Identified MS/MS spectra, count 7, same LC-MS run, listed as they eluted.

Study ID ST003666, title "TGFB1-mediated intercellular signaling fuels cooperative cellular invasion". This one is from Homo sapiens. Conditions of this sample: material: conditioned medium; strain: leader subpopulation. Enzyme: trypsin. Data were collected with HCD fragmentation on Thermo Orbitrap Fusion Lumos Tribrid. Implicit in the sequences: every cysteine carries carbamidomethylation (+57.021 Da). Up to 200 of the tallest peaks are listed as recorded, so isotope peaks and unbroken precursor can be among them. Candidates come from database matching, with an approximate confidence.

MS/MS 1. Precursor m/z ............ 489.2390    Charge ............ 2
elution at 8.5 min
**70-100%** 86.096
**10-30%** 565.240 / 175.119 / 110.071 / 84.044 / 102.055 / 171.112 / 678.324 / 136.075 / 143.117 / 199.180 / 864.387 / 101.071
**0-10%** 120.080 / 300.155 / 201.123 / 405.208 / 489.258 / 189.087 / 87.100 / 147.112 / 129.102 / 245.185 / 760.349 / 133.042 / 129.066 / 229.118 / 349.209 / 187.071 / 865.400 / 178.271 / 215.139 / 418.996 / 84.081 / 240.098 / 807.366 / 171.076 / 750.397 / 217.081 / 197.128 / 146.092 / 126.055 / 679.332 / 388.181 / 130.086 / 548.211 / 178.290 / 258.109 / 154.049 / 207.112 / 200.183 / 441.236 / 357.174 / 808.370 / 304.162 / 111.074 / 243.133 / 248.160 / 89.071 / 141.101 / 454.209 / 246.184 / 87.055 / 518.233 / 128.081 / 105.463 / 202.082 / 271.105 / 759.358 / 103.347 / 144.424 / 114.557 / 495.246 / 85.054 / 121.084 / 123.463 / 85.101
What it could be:
- LGELCTER - 99%
Chemical formula: C39H68N12O15S
Calculated mass: 976.4648 Da
Labelled peaks: 86.096 (imm L/I); 565.240 (y4+); 175.119 (y1+); 84.044 (imm E-H2O); 102.055 (imm E); 171.112 (b2+); 678.324 (y5+); 143.117 (a2+); 864.387 (y7+); 300.155 (b3+); 405.208 (y3+); 87.100 (imm L/I M+1); 133.042 (imm C(cam)); 187.071 (int GE); 215.139 (int EL-CO); 807.366 (y6+); 679.332 (y5+ M+1); 388.181 (y3-NH3+); 548.211 (y4-NH3+); 808.370 (y6+ M+1); 304.162 (y2+); 243.133 (int EL)

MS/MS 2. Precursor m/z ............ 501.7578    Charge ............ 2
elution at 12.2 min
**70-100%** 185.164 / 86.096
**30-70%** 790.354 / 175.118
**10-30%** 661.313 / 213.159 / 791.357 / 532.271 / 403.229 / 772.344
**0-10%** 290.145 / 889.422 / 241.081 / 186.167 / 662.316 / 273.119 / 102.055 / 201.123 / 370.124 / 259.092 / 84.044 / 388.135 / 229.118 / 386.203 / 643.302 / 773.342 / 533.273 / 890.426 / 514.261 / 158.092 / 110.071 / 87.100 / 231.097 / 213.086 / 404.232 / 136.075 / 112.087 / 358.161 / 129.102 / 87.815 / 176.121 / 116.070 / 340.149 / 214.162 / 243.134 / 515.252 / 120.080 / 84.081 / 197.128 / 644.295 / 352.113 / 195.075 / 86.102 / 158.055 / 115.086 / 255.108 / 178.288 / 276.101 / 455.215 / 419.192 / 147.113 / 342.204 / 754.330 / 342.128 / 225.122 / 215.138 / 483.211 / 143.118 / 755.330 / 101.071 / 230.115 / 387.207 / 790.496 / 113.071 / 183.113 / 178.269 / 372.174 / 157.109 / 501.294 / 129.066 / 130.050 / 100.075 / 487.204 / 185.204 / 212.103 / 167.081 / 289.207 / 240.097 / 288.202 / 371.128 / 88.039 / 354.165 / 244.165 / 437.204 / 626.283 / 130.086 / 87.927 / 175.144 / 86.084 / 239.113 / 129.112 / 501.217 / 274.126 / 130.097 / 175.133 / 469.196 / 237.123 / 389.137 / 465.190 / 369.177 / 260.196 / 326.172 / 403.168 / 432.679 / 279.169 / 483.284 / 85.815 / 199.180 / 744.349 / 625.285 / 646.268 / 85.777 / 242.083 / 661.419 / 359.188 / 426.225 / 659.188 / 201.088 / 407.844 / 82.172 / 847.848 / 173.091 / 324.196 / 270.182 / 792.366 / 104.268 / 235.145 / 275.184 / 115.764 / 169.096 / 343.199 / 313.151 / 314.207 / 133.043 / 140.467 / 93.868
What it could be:
- LVEEELDR - 99%
Chemical formula: C42H71N11O17
Calculated mass: 1001.5029 Da
Labelled peaks: 185.164 (a2+); 86.096 (imm L/I); 790.354 (y6+); 175.118 (y1+); 661.313 (y5+); 213.159 (b2+); 791.357 (y6+ M+1); 532.271 (y4+); 403.229 (y3+); 772.344 (y6-H2O+); 290.145 (y2+); 889.422 (y7+); 241.081 (int EE-H2O); 186.167 (a2+ M+1); 662.316 (y5+ M+1); 273.119 (y2-NH3+); 102.055 (imm E); 201.123 (int VE-CO); 370.124 (int EEE-H2O); 259.092 (int EE); 84.044 (imm E-H2O); 388.135 (int EEE); 229.118 (int VE); 386.203 (y3-NH3+); 643.302 (y5-H2O+); 773.342 (y6-H2O+ M+1); 533.273 (y4+ M+1); 890.426 (y7+ M+1); 514.261 (y4-H2O+); 158.092 (y1-NH3+); 87.100 (imm L/I M+1); 231.097 (int EE-CO); 404.232 (y3+ M+1); 112.087 (imm R-NH3); 358.161 (int VEE); 176.121 (y1+ M+1); 340.149 (int VEE-H2O); 214.162 (b2+ M+1); 243.134 (int EL); 342.204 (b3+); 225.122 (int EL-H2O); 215.138 (int EL-CO); 387.207 (y3-NH3+ M+1); 372.174 (int EEL); 157.109 (y1-H2O+); 487.204 (int VEEE); 371.128 (int EEE-H2O M+1); 88.039 (imm D); 354.165 (int EEL-H2O); 129.112 (imm R); 501.217 (int EEEL); 389.137 (int EEE M+1); 242.083 (int EE-H2O M+1); 792.366 (y6+ M+2); 314.207 (a3+)

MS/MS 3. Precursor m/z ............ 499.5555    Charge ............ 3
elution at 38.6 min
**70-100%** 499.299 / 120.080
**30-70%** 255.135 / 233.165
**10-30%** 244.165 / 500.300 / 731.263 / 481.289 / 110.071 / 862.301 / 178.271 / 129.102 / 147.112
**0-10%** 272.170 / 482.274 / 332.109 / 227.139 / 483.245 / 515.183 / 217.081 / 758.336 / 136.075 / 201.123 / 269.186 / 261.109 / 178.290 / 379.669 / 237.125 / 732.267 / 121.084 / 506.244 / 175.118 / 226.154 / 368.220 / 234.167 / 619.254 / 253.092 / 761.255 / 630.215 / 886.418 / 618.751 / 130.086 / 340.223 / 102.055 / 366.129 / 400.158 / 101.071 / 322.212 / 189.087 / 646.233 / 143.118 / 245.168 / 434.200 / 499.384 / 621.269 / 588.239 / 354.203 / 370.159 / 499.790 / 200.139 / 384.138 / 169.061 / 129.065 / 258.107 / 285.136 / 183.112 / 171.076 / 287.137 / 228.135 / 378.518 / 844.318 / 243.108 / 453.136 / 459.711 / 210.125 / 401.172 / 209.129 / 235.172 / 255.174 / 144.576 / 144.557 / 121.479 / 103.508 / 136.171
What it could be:
- FITDDFHDMMPK - 99%
Chemical formula: C67H97N15O20S2
Calculated mass: 1495.6476 Da
Labelled peaks: 120.080 (imm F); 233.165 (a2+); 244.165 (y2+); 110.071 (imm H); 129.102 (y1-H2O+); 147.112 (y1+); 332.109 (int TDD); 227.139 (y2-NH3+); 758.336 (y6+); 379.669 (y6++); 121.084 (imm F M+1); 506.244 (y4+); 226.154 (y2-H2O+); 234.167 (a2+ M+1); 619.254 (y10++ M+1); 618.751 (y10++); 130.086 (y1-NH3+); 400.158 (int DFH); 245.168 (y2+ M+1); 621.269 (y5+)

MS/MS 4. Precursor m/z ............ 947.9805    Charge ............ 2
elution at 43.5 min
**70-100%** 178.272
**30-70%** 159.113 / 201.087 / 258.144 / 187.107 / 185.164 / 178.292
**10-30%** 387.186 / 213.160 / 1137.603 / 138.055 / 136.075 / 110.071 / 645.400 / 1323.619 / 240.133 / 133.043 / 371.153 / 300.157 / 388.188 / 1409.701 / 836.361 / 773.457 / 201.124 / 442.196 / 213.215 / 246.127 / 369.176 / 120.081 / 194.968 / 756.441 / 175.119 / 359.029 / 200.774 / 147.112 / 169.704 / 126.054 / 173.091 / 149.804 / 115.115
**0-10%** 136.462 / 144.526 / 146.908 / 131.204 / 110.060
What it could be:
- SVAEVCITFDQANLTVK - 90%
Chemical formula: C82H135N21O28S
Calculated mass: 1893.9506 Da
Labelled peaks: 159.113 (a2+); 258.144 (b3+); 187.107 (b2+); 387.186 (b4+); 240.133 (b3-H2O+); 133.043 (imm C(cam)); 300.157 (int VAE); 388.188 (b4+ M+1); 1409.701 (y12+); 369.176 (b4-H2O+); 120.081 (imm F); 147.112 (y1+)

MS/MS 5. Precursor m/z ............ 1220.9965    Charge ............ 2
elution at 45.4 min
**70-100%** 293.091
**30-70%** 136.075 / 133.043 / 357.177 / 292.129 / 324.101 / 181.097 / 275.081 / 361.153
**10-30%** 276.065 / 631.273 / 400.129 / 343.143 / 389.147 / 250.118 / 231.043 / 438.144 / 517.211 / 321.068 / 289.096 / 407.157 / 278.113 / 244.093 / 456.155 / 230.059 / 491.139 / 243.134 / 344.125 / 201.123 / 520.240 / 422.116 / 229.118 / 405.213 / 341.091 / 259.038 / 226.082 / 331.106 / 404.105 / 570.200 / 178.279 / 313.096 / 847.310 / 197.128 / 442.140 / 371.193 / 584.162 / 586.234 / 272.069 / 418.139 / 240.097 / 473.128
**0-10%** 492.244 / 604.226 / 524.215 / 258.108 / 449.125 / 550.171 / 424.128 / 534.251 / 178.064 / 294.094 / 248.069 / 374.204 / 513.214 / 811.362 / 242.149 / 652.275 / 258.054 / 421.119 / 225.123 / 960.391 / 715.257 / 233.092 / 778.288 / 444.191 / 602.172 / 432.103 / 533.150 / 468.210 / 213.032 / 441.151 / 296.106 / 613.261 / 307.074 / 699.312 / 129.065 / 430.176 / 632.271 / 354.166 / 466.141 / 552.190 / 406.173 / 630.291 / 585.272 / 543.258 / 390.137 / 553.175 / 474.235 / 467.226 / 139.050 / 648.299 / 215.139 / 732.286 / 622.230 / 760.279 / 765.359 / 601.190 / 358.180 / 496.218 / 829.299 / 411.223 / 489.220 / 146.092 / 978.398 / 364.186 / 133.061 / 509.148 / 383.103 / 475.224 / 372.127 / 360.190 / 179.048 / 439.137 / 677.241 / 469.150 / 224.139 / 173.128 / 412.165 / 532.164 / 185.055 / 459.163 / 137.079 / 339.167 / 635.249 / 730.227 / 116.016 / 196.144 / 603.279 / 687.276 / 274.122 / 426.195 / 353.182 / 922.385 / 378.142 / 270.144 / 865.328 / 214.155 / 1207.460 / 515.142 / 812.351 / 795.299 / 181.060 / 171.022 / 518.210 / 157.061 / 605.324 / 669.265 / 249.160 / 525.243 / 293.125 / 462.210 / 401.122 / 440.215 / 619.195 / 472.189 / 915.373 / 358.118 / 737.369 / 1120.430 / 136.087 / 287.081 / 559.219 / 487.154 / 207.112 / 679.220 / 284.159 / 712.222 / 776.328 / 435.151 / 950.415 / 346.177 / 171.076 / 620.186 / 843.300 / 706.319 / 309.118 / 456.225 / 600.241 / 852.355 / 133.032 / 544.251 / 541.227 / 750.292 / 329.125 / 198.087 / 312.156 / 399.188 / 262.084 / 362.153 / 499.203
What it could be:
- VEQCCTSICSLYQLENYCN - 90%
Chemical formula: C99H153N27O37S4
Calculated mass: 2439.9804 Da
Labelled peaks: 293.091 (y2+); 136.075 (imm Y); 133.043 (imm C(cam)); 357.177 (b3+); 275.081 (y2-H2O+); 361.153 (int SIC); 276.065 (y2-NH3+); 400.129 (int EQC-H2O); 343.143 (int SIC-H2O); 389.147 (int ENY-H2O); 438.144 (y3-H2O+); 517.211 (b4+); 407.157 (int ENY); 456.155 (y3+); 201.123 (a2+); 520.240 (int LENY); 422.116 (int CCT); 229.118 (b2+); 405.213 (int LYQ); 404.105 (int CCT-H2O); 570.200 (y4+); 847.310 (b7-H2O+); 371.193 (int QLE); 418.139 (int EQC); 492.244 (int SLYQ); 524.215 (int CSLY); 449.125 (int QCC); 550.171 (int QCCT); 294.094 (y2+ M+1); 960.391 (b8-H2O+); 778.288 (b6+); 552.190 (y4-H2O+); 553.175 (y4-NH3+); 474.235 (int ICSL); 760.279 (b6-H2O+); 358.180 (b3+ M+1); 978.398 (b8+); 364.186 (int SLY); 133.061 (y1+); 509.148 (int CCTS); 677.241 (b5+); 137.079 (imm Y M+1); 339.167 (b3-H2O+); 353.182 (int QLE-H2O); 865.328 (b7+); 1207.460 (b10-H2O+); 795.299 (y6-NH3+); 518.210 (b4+ M+1); 1120.430 (b9-H2O+); 346.177 (int SLY-H2O); 750.292 (a6+); 362.153 (int SIC M+1); 499.203 (b4-H2O+)

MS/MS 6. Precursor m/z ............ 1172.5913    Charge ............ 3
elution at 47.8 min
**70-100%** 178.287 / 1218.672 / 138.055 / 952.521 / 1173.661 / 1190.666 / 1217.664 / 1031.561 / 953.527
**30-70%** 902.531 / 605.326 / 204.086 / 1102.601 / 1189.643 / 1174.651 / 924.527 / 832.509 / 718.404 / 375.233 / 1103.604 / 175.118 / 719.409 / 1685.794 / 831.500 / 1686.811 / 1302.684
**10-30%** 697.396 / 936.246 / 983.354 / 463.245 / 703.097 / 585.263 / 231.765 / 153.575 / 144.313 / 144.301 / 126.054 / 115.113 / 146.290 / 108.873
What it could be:
- LQALDRPASPPAPSGSQQGPEEEAAEALLTETVR - 90%
Chemical formula: C149H243N43O55
Calculated mass: 3514.7540 Da
Labelled peaks: 1218.672 (b12+ M+1); 952.521 (b9+); 1217.664 (b12+); 1031.561 (y9+); 953.527 (b9+ M+1); 902.531 (y8+); 605.326 (y5+); 1102.601 (y10+); 924.527 (a9+); 718.404 (y6+); 375.233 (y3+); 1103.604 (y10+ M+1); 175.118 (y1+); 719.409 (y6+ M+1); 831.500 (y7+); 1302.684 (y12+); 697.396 (b6+); 585.263 (int PSGSQQ)

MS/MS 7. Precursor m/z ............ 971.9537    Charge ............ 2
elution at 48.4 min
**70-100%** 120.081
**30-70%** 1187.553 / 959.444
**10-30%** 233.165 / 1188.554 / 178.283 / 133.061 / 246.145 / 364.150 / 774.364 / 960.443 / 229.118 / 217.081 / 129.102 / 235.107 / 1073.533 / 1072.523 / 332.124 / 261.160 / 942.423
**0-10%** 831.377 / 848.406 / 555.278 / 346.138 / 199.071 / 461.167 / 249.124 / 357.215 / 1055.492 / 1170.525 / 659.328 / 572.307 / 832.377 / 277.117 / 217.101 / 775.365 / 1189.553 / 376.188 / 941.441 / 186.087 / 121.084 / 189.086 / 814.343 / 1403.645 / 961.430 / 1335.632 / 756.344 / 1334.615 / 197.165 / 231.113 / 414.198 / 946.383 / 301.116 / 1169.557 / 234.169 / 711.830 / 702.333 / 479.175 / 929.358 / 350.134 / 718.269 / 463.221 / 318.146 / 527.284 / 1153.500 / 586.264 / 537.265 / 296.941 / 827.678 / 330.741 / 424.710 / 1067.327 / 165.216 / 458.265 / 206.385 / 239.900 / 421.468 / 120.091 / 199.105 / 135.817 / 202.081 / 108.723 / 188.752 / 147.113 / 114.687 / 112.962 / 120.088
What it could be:
- KLDTNSDGQLDFSEFLN - 99%
Chemical formula: C84H127N21O32
Calculated mass: 1941.8956 Da
Labelled peaks: 120.081 (imm F); 1187.553 (b11+); 959.444 (b9+); 233.165 (int FL-CO); 1188.554 (b11+ M+1); 133.061 (y1+); 246.145 (y2+); 364.150 (int FSE); 774.364 (b7+); 960.443 (b9+ M+1); 229.118 (y2-NH3+); 217.081 (int DT); 235.107 (int FS); 1073.533 (b10+ M+1); 1072.523 (b10+); 332.124 (int DFS-H2O); 261.160 (int FL); 942.423 (b9-NH3+); 831.377 (b8+); 555.278 (b5-NH3+); 346.138 (int FSE-H2O); 199.071 (int DT-H2O); 249.124 (int EF-CO); 357.215 (b3+); 1055.492 (b10-NH3+); 1170.525 (b11-NH3+); 659.328 (b6+); 572.307 (b5+); 832.377 (b8+ M+1); 277.117 (int EF); 775.365 (b7+ M+1); 1189.553 (b11+ M+2); 376.188 (y3-NH3+); 941.441 (b9-H2O+); 186.087 (int GQ); 121.084 (imm F M+1); 189.086 (int DT-CO); 814.343 (b8-NH3+); 1403.645 (b13-H2O+); 756.344 (y6+); 1334.615 (b12+); 414.198 (int DGQL); 301.116 (int DGQ); 1169.557 (y10+); 234.169 (int FL-CO M+1); 702.333 (b13-H2O++); 479.175 (int DFSE); 350.134 (int DFS); 463.221 (int LDFS); 458.265 (b4+); 202.081 (int NS)